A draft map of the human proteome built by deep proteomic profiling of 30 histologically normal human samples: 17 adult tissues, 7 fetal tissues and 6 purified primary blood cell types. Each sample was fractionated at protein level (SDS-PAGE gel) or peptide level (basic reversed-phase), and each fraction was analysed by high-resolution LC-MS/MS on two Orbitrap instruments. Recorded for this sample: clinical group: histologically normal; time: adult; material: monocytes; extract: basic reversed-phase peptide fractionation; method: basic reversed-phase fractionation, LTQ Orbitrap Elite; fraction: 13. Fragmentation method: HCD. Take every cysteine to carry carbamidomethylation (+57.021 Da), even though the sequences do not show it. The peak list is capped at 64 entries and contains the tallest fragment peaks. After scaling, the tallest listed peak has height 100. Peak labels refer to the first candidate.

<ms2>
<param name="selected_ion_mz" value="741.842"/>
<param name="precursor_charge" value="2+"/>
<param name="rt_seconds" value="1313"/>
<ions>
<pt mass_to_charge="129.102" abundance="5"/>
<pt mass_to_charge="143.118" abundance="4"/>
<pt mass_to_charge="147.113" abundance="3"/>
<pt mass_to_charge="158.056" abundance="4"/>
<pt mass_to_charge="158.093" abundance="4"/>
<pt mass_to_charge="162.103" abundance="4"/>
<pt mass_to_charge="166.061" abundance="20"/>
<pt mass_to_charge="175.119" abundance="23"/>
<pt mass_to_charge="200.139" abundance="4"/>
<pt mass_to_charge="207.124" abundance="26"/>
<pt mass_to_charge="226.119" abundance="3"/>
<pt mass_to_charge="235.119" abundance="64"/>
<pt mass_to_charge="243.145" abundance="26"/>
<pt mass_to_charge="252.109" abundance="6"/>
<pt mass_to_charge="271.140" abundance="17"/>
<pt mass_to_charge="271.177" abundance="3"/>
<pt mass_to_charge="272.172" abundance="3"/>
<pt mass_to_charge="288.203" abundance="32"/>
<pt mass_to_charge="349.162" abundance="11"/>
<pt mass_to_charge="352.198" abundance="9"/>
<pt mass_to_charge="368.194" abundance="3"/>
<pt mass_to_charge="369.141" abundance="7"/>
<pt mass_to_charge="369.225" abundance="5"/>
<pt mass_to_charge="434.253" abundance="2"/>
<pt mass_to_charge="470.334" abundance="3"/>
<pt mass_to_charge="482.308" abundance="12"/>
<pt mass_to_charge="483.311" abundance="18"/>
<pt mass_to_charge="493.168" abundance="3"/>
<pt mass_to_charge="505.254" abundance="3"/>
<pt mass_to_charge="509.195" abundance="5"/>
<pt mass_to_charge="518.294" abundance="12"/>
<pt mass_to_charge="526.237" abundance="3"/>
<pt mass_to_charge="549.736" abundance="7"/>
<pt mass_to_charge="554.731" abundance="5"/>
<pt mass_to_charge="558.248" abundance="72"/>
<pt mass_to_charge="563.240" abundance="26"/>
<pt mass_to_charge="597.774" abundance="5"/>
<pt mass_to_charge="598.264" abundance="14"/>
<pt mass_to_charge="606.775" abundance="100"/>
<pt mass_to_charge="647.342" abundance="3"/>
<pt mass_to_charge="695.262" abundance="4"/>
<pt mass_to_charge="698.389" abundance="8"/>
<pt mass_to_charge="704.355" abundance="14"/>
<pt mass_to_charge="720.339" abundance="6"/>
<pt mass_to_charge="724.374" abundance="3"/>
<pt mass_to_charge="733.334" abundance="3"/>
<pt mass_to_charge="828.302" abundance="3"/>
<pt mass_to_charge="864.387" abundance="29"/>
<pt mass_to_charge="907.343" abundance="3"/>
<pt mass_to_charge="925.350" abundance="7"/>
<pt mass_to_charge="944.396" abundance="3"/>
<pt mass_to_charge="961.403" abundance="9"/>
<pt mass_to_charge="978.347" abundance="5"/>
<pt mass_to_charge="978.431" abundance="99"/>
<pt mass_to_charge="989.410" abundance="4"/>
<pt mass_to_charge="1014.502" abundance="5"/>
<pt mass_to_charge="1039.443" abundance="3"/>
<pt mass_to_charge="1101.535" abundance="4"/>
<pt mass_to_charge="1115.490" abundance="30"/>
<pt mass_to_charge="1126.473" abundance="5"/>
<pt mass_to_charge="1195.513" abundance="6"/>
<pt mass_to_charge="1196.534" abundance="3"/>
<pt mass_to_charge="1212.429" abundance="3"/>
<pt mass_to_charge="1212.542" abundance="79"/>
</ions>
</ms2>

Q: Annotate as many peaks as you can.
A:
m/z 175.119: y1+
m/z 288.203: y2+
m/z 518.294: y4+
m/z 647.342: y5+
m/z 704.355: y6+
m/z 864.387: y7+
m/z 978.431: y8+
m/z 1115.490: y9+
m/z 558.248: y9++
m/z 1212.542: y10+
m/z 606.775: y10++
m/z 158.056: b2+
m/z 271.140: b3+
m/z 368.194: b4+
m/z 505.254: b5+
m/z 158.093: y1-NH3+
m/z 271.177: y2-NH3+
m/z 961.403: y8-NH3+
m/z 549.736: y9-NH3++
m/z 1195.513: y10-NH3+
m/z 597.774: y10-H2O++
m/z 598.264: y10-NH3++
m/z 243.145: a3+
m/z 733.334: precursor-NH3++
m/z 207.124: int. PH-CO
m/z 235.119: int. PH
m/z 252.109: int. HN
m/z 349.162: int. PHN
m/z 509.195: int. PHNC

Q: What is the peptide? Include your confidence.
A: [Carbamyl]-GGIPHNCGETELR
Confidence: 0.99
Other contenders: none found